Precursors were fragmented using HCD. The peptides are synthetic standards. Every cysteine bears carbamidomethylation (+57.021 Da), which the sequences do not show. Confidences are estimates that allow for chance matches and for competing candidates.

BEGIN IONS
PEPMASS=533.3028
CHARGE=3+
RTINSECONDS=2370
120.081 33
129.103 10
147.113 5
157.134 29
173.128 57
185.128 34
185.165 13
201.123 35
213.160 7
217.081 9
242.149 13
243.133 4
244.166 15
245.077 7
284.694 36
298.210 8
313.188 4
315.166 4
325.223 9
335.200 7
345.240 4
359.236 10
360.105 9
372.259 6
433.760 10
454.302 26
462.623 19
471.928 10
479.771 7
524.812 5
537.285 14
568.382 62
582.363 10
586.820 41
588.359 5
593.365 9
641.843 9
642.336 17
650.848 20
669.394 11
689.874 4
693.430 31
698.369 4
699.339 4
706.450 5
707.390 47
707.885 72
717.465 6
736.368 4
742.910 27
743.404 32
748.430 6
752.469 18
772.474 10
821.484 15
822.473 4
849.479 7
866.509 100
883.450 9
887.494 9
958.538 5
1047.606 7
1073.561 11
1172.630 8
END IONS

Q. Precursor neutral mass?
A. 1596.887 Da. Working: subtract the proton mass 1.00728 from the m/z, then multiply by 3.

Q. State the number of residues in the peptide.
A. It contains 15 residues.

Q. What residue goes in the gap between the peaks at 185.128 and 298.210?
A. The spacing of 113.082 matches leucine or isoleucine (L/I), whose residue mass is 113.084.

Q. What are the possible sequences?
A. LALQVDADGFPVKPK
Certainty: 0.99

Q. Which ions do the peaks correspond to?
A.
y13^2+ isotope 707.885
y5 568.382
y13^2+ 707.390
y11^2+ 586.820
y5^2+ 284.694
b2 185.128
imm(F) 120.081
a2 157.134
y14^2+ 742.910
y4-NH3 454.302
y12^2+ 650.848
y12-NH3^2+ 642.336
y2 244.166
y10^2+ 537.285
internal LQ 242.149
y10 1073.561
y13^3+ 471.928
y1-H2O 129.103
y7 772.474
b9 883.450
y12-H2O^2+ 641.843
y8 887.494
internal PVK 325.223
y11 1172.630
b3 298.210
y9^2+ 479.771
y3 372.259
y9 958.538
y1 147.113
internal ALQ 313.188